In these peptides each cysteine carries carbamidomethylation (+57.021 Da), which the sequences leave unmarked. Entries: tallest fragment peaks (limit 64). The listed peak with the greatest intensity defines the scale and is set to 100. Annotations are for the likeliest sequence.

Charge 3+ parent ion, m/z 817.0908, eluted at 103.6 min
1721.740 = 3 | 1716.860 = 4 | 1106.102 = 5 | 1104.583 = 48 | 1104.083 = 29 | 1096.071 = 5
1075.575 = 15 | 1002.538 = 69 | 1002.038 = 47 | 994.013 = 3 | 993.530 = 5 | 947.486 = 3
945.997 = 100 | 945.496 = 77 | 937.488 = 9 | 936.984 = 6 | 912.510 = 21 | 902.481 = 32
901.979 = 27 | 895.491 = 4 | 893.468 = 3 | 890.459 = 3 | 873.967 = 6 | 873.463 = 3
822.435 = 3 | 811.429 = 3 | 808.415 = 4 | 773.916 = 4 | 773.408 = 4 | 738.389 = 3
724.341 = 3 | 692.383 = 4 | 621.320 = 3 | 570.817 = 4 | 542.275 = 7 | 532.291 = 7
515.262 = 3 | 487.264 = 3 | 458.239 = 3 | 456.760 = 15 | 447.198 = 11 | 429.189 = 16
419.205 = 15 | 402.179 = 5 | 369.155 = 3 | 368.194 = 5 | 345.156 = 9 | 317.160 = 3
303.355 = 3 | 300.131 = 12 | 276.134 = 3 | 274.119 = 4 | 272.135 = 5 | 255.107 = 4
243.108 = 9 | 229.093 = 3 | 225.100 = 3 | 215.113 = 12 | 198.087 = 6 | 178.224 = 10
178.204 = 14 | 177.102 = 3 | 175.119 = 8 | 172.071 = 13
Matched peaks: y1 at 175.12, y8 at 912.51, y8^2 at 456.76, y10^2 at 570.82, y13^2 at 773.41, y15^2 at 873.46, y16^2 at 901.98, y17^2 at 945.50, y18^2 at 1002.04, y19^2 at 1075.58, y20^2 at 1104.08, b3 at 172.07, b4 at 243.11, b5 at 300.13, b6 at 447.20, y8-17 at 895.49, y14-17^2 at 808.42, y16-17^2 at 893.47, y17-17^2 at 936.98, y18-17^2 at 993.53, b4-18 at 225.10, b6-18 at 429.19, b7-18 at 542.28, a4 at 215.11, a5 at 272.14, a6 at 419.21, internal AGF at 276.13, y13^2 isotope at 773.92, y15^2 isotope at 873.97, y16^2 isotope at 902.48, y17-17^2 isotope at 937.49, y17^2 isotope at 946.00, y18^2 isotope at 1002.54, y20^2 isotope at 1104.58
Putative peptide: GGGAGFISGLSYLELDNPAGNKRR, 0.90
Elemental formula: C106H169N33O34; Explained intensity: 83%; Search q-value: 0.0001; Neutral mass: 2448.251 Da

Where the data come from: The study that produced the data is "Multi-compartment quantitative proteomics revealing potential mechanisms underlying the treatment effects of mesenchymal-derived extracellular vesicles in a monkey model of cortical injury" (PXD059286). Sample: Macaca mulatta. Conditions of this sample: material: depleted plasma; health: cortical injury of primary motor cortex; time: 14 days after injury (before second infusion). enzyme=trypsin. The instrument in this experiment was Orbitrap Fusion Lumos; ions were fragmented by HCD.